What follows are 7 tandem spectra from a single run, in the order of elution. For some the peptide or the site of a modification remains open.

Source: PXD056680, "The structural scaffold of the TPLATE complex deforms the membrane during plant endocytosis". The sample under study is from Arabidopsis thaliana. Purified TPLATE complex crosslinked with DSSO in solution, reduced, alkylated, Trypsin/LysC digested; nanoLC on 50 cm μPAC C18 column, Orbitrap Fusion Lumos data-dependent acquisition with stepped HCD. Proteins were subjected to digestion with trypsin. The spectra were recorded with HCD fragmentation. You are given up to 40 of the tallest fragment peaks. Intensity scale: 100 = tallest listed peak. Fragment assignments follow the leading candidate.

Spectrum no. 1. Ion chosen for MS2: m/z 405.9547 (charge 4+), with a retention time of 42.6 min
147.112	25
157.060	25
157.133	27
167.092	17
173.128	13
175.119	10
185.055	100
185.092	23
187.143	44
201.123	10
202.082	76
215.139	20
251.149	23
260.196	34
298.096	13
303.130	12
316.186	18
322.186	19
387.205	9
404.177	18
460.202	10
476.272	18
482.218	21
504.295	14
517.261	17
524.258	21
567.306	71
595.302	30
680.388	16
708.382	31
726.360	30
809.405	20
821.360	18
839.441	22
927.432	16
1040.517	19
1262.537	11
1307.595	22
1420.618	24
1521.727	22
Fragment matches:
| m/z | ion |
|---|---|
| 147.112 | y1 +K |
| 260.196 | y2 +L |
| 476.272 | y4 +SE |
| 1307.595 | y11 |
| 1521.727 | y13 +TL |
| 201.123 | b2 +VT |
| 173.128 | a2 |
Candidates:
1. VTLDHNGDH[Carbamidomethyl]VSELK - speculative
2. VTLDH[Carbamidomethyl]NGDHVSELK - speculative
These differ only in where the modification sits.

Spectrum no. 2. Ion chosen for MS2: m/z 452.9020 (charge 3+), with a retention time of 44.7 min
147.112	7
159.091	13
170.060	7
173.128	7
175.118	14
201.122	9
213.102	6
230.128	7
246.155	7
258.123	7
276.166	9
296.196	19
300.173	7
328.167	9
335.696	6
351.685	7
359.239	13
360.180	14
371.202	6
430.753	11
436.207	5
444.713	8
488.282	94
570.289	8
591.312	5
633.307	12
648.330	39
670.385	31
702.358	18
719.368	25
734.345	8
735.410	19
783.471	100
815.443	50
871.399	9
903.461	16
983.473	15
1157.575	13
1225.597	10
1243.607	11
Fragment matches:
| m/z | ion |
|---|---|
| 147.112 | y1 +K |
| 371.202 | y3 +SH |
| 633.307 | y5 +FD |
| 734.345 | y6 +T |
| 871.399 | y7 +H |
| 436.207 | y7(2+) |
| 1243.607 | y11 |
| 201.122 | b2 +LS |
| 1225.597 | y11-H2O |
| 173.128 | a2 |
Candidates:
1. LSTALHTFDSHK - good
Organism: Arabidopsis thaliana

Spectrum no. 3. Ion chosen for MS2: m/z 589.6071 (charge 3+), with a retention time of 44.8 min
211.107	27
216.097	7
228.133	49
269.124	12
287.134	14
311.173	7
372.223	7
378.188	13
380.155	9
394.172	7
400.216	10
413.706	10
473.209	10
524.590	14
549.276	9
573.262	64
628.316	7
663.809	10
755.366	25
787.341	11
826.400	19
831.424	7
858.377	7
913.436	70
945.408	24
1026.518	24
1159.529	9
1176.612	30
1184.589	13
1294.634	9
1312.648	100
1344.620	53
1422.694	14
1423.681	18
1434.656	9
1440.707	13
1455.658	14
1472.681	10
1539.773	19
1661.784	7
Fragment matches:
| m/z | ion |
|---|---|
| 216.097 | b2 +QS |
| 787.341 | b7 |
| 858.377 | b8 +A |
| 945.408 | b9 +S |
Candidates:
1. QSELEAEASTVSDGTSR - tentative

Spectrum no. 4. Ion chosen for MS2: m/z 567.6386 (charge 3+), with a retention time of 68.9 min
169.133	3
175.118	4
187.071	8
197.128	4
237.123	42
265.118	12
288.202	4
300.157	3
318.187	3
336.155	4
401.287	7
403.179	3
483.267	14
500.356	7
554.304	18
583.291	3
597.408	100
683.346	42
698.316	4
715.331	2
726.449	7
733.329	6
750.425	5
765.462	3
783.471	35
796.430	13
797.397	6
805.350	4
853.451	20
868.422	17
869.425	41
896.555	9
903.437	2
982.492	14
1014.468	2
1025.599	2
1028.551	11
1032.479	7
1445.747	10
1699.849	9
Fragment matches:
| m/z | ion |
|---|---|
| 175.118 | y1 +R |
| 288.202 | y2 +L |
| 401.287 | y3 +L |
| 500.356 | y4 +V |
| 597.408 | y5 +P |
Candidates:
1. STEGRGWQAMPVLLR - speculative
2. SLQVIKNDDLE[Carbamidomethyl]ELK - speculative
3. SLQVIKNDDLEE[Carbamidomethyl]LK - speculative
4. SLQVIKNDD[Carbamidomethyl]LEELK - speculative

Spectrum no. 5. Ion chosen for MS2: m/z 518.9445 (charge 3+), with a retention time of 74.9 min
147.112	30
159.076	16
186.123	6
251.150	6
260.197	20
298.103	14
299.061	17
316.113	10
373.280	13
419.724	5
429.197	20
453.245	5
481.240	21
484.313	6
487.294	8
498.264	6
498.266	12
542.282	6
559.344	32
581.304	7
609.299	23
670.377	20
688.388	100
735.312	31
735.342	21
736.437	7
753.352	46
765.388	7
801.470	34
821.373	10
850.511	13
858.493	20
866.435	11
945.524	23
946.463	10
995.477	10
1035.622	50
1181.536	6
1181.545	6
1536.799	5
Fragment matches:
| m/z | ion |
|---|---|
| 147.112 | y1 +K |
| 260.197 | y2 +L |
| 373.280 | y3 +I |
| 688.388 | y6 +AED |
| 801.470 | y7 +L |
| 670.377 | y6-H2O |
| 298.103 | internal AED-H2O |
| 316.113 | internal AED |
| 429.197 | internal LAED |
Candidates:
1. SQ[Deamidated]TWHLLAEDILK - tentative
2. SQTWHLLAEDILK via the M+1 peak - speculative
3. SQTWHILAEDILK via the M+1 peak - speculative

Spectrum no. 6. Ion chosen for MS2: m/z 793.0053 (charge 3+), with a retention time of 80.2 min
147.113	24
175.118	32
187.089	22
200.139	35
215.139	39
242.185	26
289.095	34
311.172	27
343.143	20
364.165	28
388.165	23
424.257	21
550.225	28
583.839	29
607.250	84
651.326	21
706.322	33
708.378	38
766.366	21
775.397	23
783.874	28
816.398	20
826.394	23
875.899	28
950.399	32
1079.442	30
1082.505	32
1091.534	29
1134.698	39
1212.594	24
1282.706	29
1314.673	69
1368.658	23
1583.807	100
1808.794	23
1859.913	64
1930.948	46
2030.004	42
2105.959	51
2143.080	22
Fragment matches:
| m/z | ion |
|---|---|
| 147.113 | y1 +K |
| 364.165 | y3 +C[Carbamidomethyl]G |
| 550.225 | y5 +GE |
| 607.250 | y6 +G |
| 706.322 | y7 +V |
| 950.399 | y9 +DE |
| 1079.442 | y10 +E |
| 289.095 | b2 +[Carbamyl]-NM |
| 388.165 | b3 +V |
| 826.394 | b8 |
| 311.172 | internal VGPG |
Candidates:
1. [Carbamyl]-NMVGPGQVDDELEDEVGGEC[Carbamidomethyl]GK - speculative

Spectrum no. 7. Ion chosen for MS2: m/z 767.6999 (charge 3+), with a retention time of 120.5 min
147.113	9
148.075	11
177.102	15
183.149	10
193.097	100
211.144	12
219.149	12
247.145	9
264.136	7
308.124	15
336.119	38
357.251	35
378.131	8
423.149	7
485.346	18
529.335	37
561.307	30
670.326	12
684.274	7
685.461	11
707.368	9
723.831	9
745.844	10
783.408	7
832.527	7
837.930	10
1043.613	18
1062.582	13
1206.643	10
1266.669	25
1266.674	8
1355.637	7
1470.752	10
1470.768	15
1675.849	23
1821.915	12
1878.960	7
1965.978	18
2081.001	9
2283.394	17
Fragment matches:
| m/z | ion |
|---|---|
| 147.113 | y1 +K |
| 357.251 | y3 +PI |
| 485.346 | y4 +K |
| 685.461 | y6 +SI |
| 832.527 | y7 +F |
| 1062.582 | y9 +DD |
| 1266.674 | y11 +GF |
| 707.368 | y12(2+) +F |
| 1470.768 | y13 +G |
| 837.930 | y15(2+) +GF |
| 1821.915 | y16 +F |
| 1878.960 | y17 +G |
| 1965.978 | y18 +S |
| 2081.001 | y19 +D |
| 336.119 | b2 +[Carbamidomethyl]-YD |
| 423.149 | b3 +S |
| 193.097 | a1 |
| 308.124 | a2 |
| 183.149 | internal PI-CO |
| 211.144 | internal PI |
| 378.131 | internal FDD |
Candidates:
1. [Carbamidomethyl]-YDSGFGFGFGFDDFSIKPIK - tentative
2. YD[Carbamidomethyl]SGFGFGFGFDDFSIKPIK - speculative
These differ only in where the modification sits.